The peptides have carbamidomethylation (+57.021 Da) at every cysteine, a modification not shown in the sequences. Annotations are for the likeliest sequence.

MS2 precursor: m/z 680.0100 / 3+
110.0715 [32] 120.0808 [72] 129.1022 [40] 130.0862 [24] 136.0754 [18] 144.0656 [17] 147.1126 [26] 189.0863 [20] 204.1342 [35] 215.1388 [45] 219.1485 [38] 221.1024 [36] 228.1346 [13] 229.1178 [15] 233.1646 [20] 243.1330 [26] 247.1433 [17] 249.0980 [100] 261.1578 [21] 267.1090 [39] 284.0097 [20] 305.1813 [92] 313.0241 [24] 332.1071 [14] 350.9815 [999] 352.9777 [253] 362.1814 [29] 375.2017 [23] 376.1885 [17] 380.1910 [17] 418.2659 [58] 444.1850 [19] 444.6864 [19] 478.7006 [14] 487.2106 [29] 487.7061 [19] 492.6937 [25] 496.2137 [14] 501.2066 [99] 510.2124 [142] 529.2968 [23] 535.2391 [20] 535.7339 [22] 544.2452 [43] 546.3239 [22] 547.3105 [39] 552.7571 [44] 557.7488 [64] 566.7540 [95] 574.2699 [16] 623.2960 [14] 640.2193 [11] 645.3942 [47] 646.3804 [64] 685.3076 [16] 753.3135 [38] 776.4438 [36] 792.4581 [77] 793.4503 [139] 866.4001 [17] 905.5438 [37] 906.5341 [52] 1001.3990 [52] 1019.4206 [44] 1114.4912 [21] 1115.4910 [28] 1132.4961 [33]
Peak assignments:
m/z 147.1126: y1+
m/z 204.1342: y2+
m/z 305.1813: y3+
m/z 418.2659: y4+
m/z 547.3105: y5+
m/z 646.3804: y6+
m/z 793.4503: y7+
m/z 906.5341: y8+
m/z 267.1090: b2+
m/z 380.1910: b3+
m/z 574.2699: b5+
m/z 1019.4206: b9+
m/z 510.2124: b9++
m/z 1132.4961: b10+
m/z 566.7540: b10++
m/z 623.2960: b11++
m/z 129.1022: y1-H2O+
m/z 130.0862: y1-NH3+
m/z 529.2968: y5-H2O+
m/z 249.0980: b2-H2O+
m/z 362.1814: b3-H2O+
m/z 685.3076: b6-H2O+
m/z 444.1850: b8-H2O++
m/z 1001.3990: b9-H2O+
m/z 501.2066: b9-H2O++
m/z 1114.4912: b10-H2O+
m/z 1115.4910: b10-NH3+
m/z 557.7488: b10-H2O++
m/z 215.1388: internal-IT
m/z 219.1485: internal-FV-CO
m/z 228.1346: internal-NL
m/z 229.1178: internal-VQ[Deamidated]
m/z 233.1646: internal-LF-CO
m/z 243.1330: internal-Q[Deamidated]I
m/z 247.1433: internal-FV
m/z 261.1578: internal-LF
m/z 332.1071: internal-ESD
m/z 376.1885: internal-FVQ[Deamidated]
m/z 110.0715: Imm-H
m/z 120.0808: Imm-F
m/z 444.6864: b8-H2O++ 13C
Best hit: EHLGHESDNLLFVQ[Deamidated]ITGK
Estimated confidence: highly likely
Other possibilities: EHLGHESDNLLFVQITGK selected as M+1 (less likely)
Deamidation and a 13C precursor both add about 1 Da.
PTMs: deamidation on Q14; Theoretical neutral mass: 2037.0167 Da; Error: -4.2 ppm; Intensity explained: 48%; Backbone bonds with an ion: 12 of 17; Protein: Anamorsin (CIAPIN1, Q6FI81); Protein positions: 145-162; Protein's organism: Homo sapiens; Observed mass: 2037.008 Da; Order taken from the database: E1-H2, G4-H5, E6-N9

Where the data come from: The sample analysed here came from Homo sapiens. Proteins were digested with trypsin. The method of fragmentation was HCD.